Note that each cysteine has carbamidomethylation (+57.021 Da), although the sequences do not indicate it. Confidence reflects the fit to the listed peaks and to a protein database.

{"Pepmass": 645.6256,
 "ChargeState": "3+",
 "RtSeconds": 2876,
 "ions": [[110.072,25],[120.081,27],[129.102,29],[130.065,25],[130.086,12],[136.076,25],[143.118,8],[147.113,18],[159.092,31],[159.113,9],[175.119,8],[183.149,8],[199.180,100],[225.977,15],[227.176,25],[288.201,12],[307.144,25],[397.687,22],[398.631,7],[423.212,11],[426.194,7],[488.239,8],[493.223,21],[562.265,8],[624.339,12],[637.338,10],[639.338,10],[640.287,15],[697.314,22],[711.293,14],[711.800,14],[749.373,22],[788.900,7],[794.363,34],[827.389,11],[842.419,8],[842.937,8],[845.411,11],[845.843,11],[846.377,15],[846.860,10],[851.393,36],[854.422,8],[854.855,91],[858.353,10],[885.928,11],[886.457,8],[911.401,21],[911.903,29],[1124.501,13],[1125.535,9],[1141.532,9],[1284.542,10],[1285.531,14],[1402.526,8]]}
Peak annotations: 147.113 is y(1), 307.144 is y(2), 493.223 is y(3), 640.287 is y(4), 697.314 is y(5), 794.363 is y(6), 397.687 is y(6)++, 851.393 is y(7), 426.194 is y(7)++, 1124.501 is y(9), 1284.542 is y(10), 711.293 is y(11)++, 854.855 is y(14)++, 911.401 is y(15)++, 227.176 is b(2), 129.102 is y(1)-H2O, 130.086 is y(1)-NH3, 845.843 is y(14)-H2O++, 199.180 is a(2), 110.072 is imm(H), 120.081 is imm(F), 159.092 is imm(W), 711.800 is y(11)++ isotope, 911.903 is y(15)++ isotope
Matches:
* LLGTEHCSWGPGFWCK: 0.99
PTMs: only the fixed ones
Molecular formula: C88H123N23O23S2
Bond coverage: 12 of 15
Precursor neutral mass: 1933.855 Da
Residues the ladder does not order: G3-E5, S8-W9

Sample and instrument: The sample is from Scophthalmus maximus. Sample details: material: liver lipid droplets; time: 48 hours post-injection; treatment: PBS injection (control). Digested with trypsin. Fragmentation by HCD; spectra measured on Q Exactive HF.